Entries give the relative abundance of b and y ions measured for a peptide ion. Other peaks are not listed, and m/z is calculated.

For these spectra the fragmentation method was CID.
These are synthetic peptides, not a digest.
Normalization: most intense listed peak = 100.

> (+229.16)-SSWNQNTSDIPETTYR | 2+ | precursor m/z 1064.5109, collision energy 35
404.234 3 b2
540.278 14 y4
541.262 3 y9^2
590.314 4 b3
591.786 1 y10^2
669.320 1 y5
704.357 5 b4
766.373 36 y6
832.415 9 b5
879.457 100 y7
946.458 9 b6
994.484 2 y8
1047.506 10 b7
1081.516 5 y9
1134.538 3 b8
1182.564 4 y10
1249.565 74 b9
1296.607 5 y11
1362.649 28 b10
1424.665 1 y12
1538.708 5 y13
1588.744 7 b12
1689.792 2 b13
1724.787 1 y14
1811.819 2 y15
1953.903 2 b15

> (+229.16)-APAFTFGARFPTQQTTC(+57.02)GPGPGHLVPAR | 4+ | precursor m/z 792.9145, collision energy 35
301.207 2 b1
343.209 14 y3
346.714 4 y6^2
375.224 1 y7^2
423.751 4 y8^2
442.277 8 y4
452.262 2 y9^2
469.297 2 b3
500.788 12 y10^2
529.299 7 y11^2
555.361 10 y5
559.283 2 y16^3
574.824 12 b9^2
592.965 2 y17^3
609.314 5 y12^2
616.366 4 b4
625.316 3 y18^3
648.359 13 b10^2
659.838 5 y13^2
674.339 4 y19^3
692.420 9 y6
696.885 4 b11^2
710.362 11 y14^2
717.413 6 b5
726.373 6 y20^3
747.409 12 b12^2
749.442 14 y7
750.052 13 y21^3
769.059 22 y22^3
774.391 27 y15^2
811.438 8 b13^2
818.082 3 y23^3
838.420 2 y16^2
846.494 15 y8
864.482 3 b6
872.099 24 b23^3
875.467 12 b14^2
888.944 2 y17^2
900.787 12 y25^3
903.516 9 y9
909.794 33 b24^3
921.503 7 b7
924.466 4 y26^3
925.991 11 b15^2
937.471 11 y18^2
942.816 100 b25^3
956.817 5 y27^3
975.167 3 b26^3
976.515 5 b16^2
992.540 2 b8
998.846 13 b27^3
1000.569 13 y10
1011.005 2 y19^2
1056.530 9 b17^2
1057.590 15 y11
1085.041 26 b18^2
1124.574 2 y21^2
1133.568 1 b19^2
1153.085 2 y22^2
1162.078 14 b20^2
1217.621 4 y12
1226.619 2 y23^2
1239.115 6 b22^2
1318.668 2 y13

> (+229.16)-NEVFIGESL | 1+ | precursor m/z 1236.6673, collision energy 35
344.213 1 b1
473.256 36 b2
572.324 55 b3
719.393 100 b4
832.477 98 b5
889.498 30 b6
1018.541 92 b7
1105.573 43 b8

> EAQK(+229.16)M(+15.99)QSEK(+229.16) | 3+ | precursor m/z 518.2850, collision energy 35
201.087 8 b2
253.163 2 y2^2
296.679 6 y3^2
329.146 6 b3
343.705 6 b4^2
360.708 12 y4^2
376.276 90 y1
417.223 44 b5^2
434.226 34 y5^2
481.252 44 b6^2
505.318 82 y2
589.290 8 b8^2
592.350 100 y3
612.855 40 y6^2
676.884 10 y7^2
686.403 10 b4
720.409 34 y4
833.439 6 b5
867.444 10 y5

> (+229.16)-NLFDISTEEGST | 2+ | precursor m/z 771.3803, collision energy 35
393.162 10 y4
457.297 7 b2
522.204 5 y5
604.366 17 b3
623.252 10 y6
710.284 48 y7
719.393 17 b4
823.368 7 y8
832.477 100 b5
919.509 21 b6
938.395 10 y9
1020.556 19 b7
1085.463 2 y10
1149.599 36 b8
1278.641 24 b9
1335.663 19 b10

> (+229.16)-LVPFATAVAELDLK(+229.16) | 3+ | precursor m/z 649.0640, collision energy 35
343.254 2 b1
359.239 2 y4^2
376.276 100 y1
442.323 18 b2
459.279 2 y6^2
489.360 39 y2
508.813 1 y7^2
544.332 3 y8^2
604.387 72 y3
630.374 5 y10^2
686.444 2 b4
717.471 18 y4
757.481 3 b5
846.513 13 y5
858.529 4 b6
917.551 9 y6
929.566 9 b7
1016.619 7 y7
1028.634 16 b8
1099.671 3 b9
1456.825 2 b12

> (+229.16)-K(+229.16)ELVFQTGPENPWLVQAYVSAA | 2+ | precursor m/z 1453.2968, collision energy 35
587.428 7 b1
709.352 4 y7
716.471 10 b2
808.420 2 y8
829.555 15 b3
851.482 46 b11^2
900.009 21 b12^2
921.504 1 y9
928.623 29 b4
993.048 46 b13^2
1049.590 96 b14^2
1075.692 20 b5
1099.125 100 b15^2
1107.583 7 y10
1163.154 67 b16^2
1198.673 100 b17^2
1203.750 30 b6
1204.636 23 y11
1280.204 80 b18^2
1304.798 25 b7
1318.679 1 y12
1329.738 60 b19^2
1361.819 21 b8
1373.254 22 b20^2
1408.773 9 b21^2
1544.774 2 y14
1587.915 20 b10
1601.796 4 y15
1701.958 57 b11
1702.844 62 y16
1799.010 2 b12
1830.902 2 y17
1977.970 1 y18
1985.090 11 b13

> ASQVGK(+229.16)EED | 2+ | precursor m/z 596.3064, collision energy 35
263.087 4 y2
287.135 16 b3
375.198 3 y4^2
386.203 18 b4
392.130 10 y3
400.745 1 b6^2
443.225 7 b5
453.243 14 y6^2
465.266 19 b7^2
517.272 93 y7^2
529.788 100 b8^2
560.788 13 y8^2
749.388 14 y4
800.483 25 b6
806.409 90 y5
905.478 31 y6
929.525 20 b7
1033.536 2 y7

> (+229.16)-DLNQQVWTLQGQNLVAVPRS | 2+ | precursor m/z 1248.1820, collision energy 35
359.204 8 y3
458.272 16 y4
529.309 21 y5
572.324 17 b3
628.378 12 y6
700.383 26 b4
741.462 7 y7
784.931 4 y14^2
828.441 83 b5
855.505 15 y8
927.510 85 b6
983.563 8 y9
1040.585 59 y10
1113.589 44 b7
1168.643 47 y11
1195.661 25 b19^2
1214.637 24 b8
1281.727 38 y12
1327.721 18 b9
1382.775 70 y13
1455.779 29 b10
1512.801 5 b11
1568.854 100 y14
1640.859 10 b12
1667.923 33 y15
1754.902 6 b13
1795.981 16 y16
1867.986 10 b14
1924.040 8 y17
1967.055 15 b15

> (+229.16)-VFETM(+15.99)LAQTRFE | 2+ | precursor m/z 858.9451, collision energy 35
295.129 5 y2
329.239 47 b1
376.190 2 y6^2
432.732 2 y7^2
451.230 18 y3
476.307 28 b2
506.250 1 y8^2
552.278 22 y4
556.774 1 y9^2
605.350 71 b3
621.295 1 y10^2
680.336 100 y5
694.829 3 y11^2
706.397 31 b4
711.884 54 b10^2
751.373 36 y6
785.418 93 b11^2
864.457 16 y7
966.517 25 b6
1011.493 9 y8
1037.554 29 b7
1112.541 40 y9
1165.612 21 b8
1241.583 15 y10
1266.660 7 b9
1388.651 52 y11

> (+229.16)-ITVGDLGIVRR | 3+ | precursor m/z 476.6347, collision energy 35
175.119 4 y1
343.254 2 b1
357.243 100 y6^2
414.755 2 y7^2
430.288 3 y3
443.266 1 y8^2
444.302 3 b2
543.373 5 y4
600.394 5 y5
627.393 12 b10^2
713.478 1 y6
715.419 38 b5
885.526 3 y8

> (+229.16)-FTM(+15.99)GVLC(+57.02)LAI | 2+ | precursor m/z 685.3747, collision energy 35
476.254 40 y4
589.338 60 y5
781.412 80 b5
894.496 100 b6
1054.526 60 b7
1167.610 20 b8